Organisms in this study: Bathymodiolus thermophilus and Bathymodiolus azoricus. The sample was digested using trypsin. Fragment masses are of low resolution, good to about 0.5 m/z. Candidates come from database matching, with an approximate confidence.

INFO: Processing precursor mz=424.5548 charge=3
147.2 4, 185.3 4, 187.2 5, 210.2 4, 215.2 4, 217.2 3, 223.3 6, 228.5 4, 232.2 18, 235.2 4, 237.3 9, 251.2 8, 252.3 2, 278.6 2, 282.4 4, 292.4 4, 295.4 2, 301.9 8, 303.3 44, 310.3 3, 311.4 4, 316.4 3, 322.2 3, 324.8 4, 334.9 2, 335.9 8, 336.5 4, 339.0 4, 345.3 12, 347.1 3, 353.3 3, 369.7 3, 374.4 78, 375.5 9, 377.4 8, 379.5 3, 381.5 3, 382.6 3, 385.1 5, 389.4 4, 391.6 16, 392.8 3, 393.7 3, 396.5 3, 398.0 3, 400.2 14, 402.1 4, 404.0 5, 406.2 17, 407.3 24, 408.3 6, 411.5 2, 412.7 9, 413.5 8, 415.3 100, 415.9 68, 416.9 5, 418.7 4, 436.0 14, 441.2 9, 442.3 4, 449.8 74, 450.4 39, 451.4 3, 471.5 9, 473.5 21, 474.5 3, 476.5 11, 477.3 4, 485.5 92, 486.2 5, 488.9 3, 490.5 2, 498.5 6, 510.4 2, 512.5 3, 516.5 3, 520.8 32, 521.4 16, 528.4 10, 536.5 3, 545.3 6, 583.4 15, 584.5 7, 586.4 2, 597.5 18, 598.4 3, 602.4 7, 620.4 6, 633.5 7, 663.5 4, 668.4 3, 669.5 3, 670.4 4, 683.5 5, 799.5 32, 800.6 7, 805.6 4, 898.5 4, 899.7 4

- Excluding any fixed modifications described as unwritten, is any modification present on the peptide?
  None to report.

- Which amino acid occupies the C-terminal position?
  Residue: arginine (R).

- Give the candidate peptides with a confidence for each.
  NHAFISEVAAGR (confidence 98%)

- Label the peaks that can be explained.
  b9++ at 485.5, y4 at 374.4, b8++ at 449.8, y3 at 303.3, b10++ at 520.8, b7 at 799.5, y5 at 473.5, y2 at 232.2, b5 at 583.4, b7++ at 400.2, y7++ at 345.3, b9-H2O++ at 476.5, y5++ at 237.3, y4 M+1 at 375.5, y6++ at 301.9, y6 at 602.4, b7 M+1 at 800.6, b6 at 670.4, b8 at 898.5, y5 M+1 at 474.5